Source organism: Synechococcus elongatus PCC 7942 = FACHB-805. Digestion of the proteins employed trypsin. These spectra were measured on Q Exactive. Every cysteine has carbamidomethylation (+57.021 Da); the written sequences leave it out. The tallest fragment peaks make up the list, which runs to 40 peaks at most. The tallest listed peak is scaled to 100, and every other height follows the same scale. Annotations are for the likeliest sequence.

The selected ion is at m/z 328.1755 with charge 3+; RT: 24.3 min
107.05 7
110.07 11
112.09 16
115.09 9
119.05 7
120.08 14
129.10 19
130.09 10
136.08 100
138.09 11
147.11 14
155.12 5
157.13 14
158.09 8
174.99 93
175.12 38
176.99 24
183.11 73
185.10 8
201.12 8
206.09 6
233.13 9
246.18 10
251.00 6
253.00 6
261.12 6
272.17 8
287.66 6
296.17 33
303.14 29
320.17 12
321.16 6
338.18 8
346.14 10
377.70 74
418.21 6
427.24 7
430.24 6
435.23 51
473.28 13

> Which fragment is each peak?
m/z 175.12: y1
m/z 338.18: y2
m/z 435.23: y3
m/z 296.17: y4^2
m/z 377.70: y5^2
m/z 427.24: y6^2
m/z 158.09: y1-17
m/z 320.17: y2-18
m/z 321.16: y2-17
m/z 418.21: y3-17
m/z 287.66: y4-17^2
m/z 201.12: a2
m/z 233.13: int. PY-28
m/z 261.12: int. PY
m/z 112.09: Imm-R-17
m/z 136.08: Imm-Y

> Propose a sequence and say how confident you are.
1. EVYRPYR, 99%

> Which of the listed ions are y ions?
y1, y2, y3, y4, y5 and y6.

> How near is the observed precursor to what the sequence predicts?
The m/z should be 328.1750 in theory, so the error is +1.5 ppm.

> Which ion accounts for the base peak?
The signal at m/z 136.08 is annotated Imm-Y: the immonium ion of tyrosine.

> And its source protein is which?
DUF3102 domain-containing protein (Synpcc7942_1798, Q31M91), residues 193 to 199.